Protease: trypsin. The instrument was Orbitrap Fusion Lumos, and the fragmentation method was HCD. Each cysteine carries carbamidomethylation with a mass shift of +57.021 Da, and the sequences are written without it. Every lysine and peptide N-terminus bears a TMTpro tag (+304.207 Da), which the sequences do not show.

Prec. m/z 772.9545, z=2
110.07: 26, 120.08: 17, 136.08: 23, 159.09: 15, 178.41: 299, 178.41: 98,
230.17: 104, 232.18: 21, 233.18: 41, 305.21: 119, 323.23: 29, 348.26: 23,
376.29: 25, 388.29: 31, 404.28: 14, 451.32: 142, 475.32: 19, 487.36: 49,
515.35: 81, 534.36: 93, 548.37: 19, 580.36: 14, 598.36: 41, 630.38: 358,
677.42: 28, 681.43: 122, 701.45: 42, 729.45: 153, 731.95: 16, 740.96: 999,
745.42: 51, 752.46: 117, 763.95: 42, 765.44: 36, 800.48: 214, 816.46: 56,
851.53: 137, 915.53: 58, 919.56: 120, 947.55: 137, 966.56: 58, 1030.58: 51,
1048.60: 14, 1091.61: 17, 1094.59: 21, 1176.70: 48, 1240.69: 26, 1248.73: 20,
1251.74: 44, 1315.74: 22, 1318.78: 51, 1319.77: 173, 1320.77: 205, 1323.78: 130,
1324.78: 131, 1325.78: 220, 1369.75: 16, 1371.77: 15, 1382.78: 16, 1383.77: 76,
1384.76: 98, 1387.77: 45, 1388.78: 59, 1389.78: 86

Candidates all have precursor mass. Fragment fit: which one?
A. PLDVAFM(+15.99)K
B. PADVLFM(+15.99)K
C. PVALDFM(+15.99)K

Option A.

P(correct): 99%
Annotation:
451.32 y1
598.36 y2
745.42 y3
816.46 y4
915.53 y5
515.35 b2
630.38 b3
729.45 b4
800.48 b5
947.55 b6
1094.59 b7
534.36 y2-CH4SO
681.43 y3-CH4SO
752.46 y4-CH4SO
851.53 y5-CH4SO
966.56 y6-CH4SO
1030.58 b7-CH4SO
487.36 a2
701.45 a4
919.56 a6
740.96 precursor-CH4SO++
763.95 precursor-H2O++
120.08 F immonium
305.21 tag ion